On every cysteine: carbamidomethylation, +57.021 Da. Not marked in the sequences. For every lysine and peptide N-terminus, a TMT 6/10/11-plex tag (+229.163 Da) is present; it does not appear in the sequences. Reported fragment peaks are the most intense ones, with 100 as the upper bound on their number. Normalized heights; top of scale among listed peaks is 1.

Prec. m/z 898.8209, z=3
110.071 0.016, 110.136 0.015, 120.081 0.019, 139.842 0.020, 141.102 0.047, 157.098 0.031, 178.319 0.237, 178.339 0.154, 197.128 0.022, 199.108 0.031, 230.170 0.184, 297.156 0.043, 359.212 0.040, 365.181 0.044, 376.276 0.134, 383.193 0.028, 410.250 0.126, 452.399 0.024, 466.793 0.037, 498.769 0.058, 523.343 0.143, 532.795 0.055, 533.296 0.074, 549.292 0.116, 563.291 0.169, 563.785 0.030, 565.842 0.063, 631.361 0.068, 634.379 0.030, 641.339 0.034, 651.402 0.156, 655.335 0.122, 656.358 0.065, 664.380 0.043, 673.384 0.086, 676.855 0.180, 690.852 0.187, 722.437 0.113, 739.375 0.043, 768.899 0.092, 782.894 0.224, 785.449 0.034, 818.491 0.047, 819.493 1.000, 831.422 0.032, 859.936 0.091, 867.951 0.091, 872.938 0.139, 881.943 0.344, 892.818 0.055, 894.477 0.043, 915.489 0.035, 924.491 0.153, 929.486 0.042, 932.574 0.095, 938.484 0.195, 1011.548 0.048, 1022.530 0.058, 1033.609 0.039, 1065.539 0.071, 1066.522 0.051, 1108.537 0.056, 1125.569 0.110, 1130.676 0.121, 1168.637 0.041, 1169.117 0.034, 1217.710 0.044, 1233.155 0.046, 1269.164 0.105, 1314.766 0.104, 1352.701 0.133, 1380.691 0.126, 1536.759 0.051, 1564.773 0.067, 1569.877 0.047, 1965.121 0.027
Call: EASRPPEEPSAPSPTLPAQFK, probability 99%
Calculated monoisotopic mass: 2693.4430 Da; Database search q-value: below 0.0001; Organism: Homo sapiens; Observed mass: 2693.441 Da
Ion assignments:
376.276	y1
523.343	y2
651.402	y3
722.437	y4
819.493	y5
410.250	y5²⁺
932.574	y6
466.793	y6²⁺
1130.676	y8
565.842	y8²⁺
1217.710	y9
1314.766	y10
1569.877	y13
785.449	y13²⁺
1011.548	y17²⁺
1168.637	y20²⁺
359.212	b1
673.384	b4
498.769	b7²⁺
1125.569	b8
563.291	b8²⁺
655.335	b10²⁺
1380.691	b11
690.852	b11²⁺
739.375	b12²⁺
1564.773	b13
782.894	b13²⁺
831.422	b14²⁺
881.943	b15²⁺
938.484	b16²⁺
1022.530	b18²⁺
634.379	y3-NH3
656.358	b4-NH3
1108.537	b8-NH3
872.938	b15-H2O²⁺
929.486	b16-H2O²⁺
1352.701	a11
892.818	precursor-H2O³⁺
199.108	int(PT)
297.156	int(PAQ)
383.193	int(PSPT)
120.081	Imm-F
230.170	cleaved tag

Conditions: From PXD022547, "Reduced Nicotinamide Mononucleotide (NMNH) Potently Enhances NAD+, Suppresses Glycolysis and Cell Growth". Taxon: Homo sapiens. Experimental condition: material: cultured cells. Digestion protease: trypsin. The spectra come from Orbitrap Fusion Lumos, and fragmentation was by HCD.